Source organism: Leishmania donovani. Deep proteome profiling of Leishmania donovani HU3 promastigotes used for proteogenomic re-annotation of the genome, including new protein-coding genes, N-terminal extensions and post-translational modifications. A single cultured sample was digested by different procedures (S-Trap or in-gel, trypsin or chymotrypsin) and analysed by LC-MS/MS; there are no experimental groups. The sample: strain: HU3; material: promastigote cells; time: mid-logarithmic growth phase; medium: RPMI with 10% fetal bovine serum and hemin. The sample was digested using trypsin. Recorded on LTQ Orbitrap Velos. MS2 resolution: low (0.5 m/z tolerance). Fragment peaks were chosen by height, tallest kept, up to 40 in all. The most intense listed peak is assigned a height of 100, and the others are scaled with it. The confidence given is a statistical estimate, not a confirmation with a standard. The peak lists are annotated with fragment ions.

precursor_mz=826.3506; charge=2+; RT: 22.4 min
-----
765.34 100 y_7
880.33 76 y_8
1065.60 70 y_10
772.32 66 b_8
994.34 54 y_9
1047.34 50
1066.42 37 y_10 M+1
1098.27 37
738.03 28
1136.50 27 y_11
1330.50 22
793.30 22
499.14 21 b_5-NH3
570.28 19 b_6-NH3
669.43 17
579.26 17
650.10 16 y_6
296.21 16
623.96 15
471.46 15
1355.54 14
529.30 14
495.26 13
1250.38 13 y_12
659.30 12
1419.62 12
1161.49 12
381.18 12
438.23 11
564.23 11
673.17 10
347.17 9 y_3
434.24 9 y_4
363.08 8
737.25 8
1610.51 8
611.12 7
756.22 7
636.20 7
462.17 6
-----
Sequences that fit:
1. SEANNAANDDSESATR, very high
Calculated monoisotopic mass: 1650.6717 Da
Order not fixed by the main ion series: S1-N4, S11-E12, A14-R16